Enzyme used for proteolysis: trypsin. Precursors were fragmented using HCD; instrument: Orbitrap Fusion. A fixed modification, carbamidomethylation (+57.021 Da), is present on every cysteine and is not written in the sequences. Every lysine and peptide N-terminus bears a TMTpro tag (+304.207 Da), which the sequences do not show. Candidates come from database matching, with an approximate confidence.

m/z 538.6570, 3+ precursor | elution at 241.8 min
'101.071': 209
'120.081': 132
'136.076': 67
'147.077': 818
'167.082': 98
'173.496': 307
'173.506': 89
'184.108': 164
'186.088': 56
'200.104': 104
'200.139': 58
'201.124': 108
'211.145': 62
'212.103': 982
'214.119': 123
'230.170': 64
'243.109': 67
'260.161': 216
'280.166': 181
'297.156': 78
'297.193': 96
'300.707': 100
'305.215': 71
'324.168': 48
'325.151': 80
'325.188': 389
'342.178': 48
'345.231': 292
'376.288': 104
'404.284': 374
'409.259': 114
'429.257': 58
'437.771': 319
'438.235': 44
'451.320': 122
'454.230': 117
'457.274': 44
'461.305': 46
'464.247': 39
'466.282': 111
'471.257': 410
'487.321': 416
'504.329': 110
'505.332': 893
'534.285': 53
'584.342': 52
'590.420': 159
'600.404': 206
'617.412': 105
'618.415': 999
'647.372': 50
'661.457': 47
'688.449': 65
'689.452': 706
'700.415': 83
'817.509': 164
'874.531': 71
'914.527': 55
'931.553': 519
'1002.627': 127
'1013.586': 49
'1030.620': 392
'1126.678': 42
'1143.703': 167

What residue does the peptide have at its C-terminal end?
Glutamine (Q).

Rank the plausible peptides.
VTIAQGGVLPNIQ (0.99)

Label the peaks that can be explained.
101.071: Q immonium, 147.077: y_1, 184.108: int(PN-CO), 186.088: int(QG), 200.104: int(AQ), 211.145: int(LP), 212.103: int(PN), 214.119: int(GGV), 243.109: int(QGG), 260.161: y_2, 305.215: cleaved tag, 325.188: int(LPN), 342.178: int(QGGV), 376.288: a_1, 404.284: b_1, 454.230: y_4-NH3, 471.257: y_4, 487.321: b_2-H2O, 505.332: b_2, 584.342: y_5, 590.420: a_3, 600.404: b_3-H2O, 618.415: b_3, 661.457: a_4, 689.452: b_4, 817.509: b_5, 874.531: b_6, 914.527: b_7-NH3, 931.553: b_7, 1002.627: a_8, 1013.586: b_8-NH3, 1030.620: b_8, 1126.678: b_9-NH3, 1143.703: b_9

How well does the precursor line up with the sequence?
The deviation from the calculated m/z of 538.6564 is +1.2 ppm.